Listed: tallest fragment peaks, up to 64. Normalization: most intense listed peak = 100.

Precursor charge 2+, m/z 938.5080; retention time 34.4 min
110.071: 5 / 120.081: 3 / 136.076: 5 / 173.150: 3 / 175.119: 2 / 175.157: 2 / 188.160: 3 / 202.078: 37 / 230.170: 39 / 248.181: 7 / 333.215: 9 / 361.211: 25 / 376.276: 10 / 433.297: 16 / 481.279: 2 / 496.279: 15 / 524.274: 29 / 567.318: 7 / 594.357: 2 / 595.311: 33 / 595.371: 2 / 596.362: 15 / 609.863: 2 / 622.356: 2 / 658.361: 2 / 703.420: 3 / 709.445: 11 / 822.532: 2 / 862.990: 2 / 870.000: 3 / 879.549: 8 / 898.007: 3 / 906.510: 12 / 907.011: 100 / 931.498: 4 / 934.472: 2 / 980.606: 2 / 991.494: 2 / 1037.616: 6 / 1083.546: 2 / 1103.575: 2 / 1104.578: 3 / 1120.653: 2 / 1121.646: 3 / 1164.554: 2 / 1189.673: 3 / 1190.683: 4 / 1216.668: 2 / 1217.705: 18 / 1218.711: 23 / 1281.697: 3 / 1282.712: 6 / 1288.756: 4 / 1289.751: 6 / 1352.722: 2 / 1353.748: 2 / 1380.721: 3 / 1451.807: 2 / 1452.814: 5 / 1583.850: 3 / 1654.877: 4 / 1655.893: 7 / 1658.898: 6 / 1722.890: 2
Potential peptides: {"[TMT6plex]-MYAPM[Oxidation]GTGILYGK[TMT6plex]": "99%"}
Chemical formula: C80[13C]8H140N16[15N]2O22S2
Error: -1.4 ppm
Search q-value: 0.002
Peak identities:
136.076  immonium Y
230.170  whole tag
333.215  a1
361.211  b1
376.276  y1
433.297  y2
496.279  a2
524.274  b2
567.318  a3
595.311  b3
596.362  y3
709.445  y4
822.532  y5
879.549  y6
906.510  parent-CH4SO++
980.606  y7
1037.616  y8
1103.575  b9-CH4SO
1104.578  b9-CH4SO 13C
1120.653  y9-CH4SO
1216.668  b10-CH4SO
1217.705  y10-CH4SO
1218.711  y10-CH4SO 13C
1281.697  y10
1451.807  y12-CH4SO

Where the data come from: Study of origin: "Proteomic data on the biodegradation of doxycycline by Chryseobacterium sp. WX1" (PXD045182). Species sampled: Chryseobacterium sp. P567. The sample: strain: WX1; material: cells; time: 24 h; medium: doxycycline degradation medium. Enzymatic digestion was performed using trypsin. The instrument in this experiment was Orbitrap Exploris 480; ions were fragmented by HCD.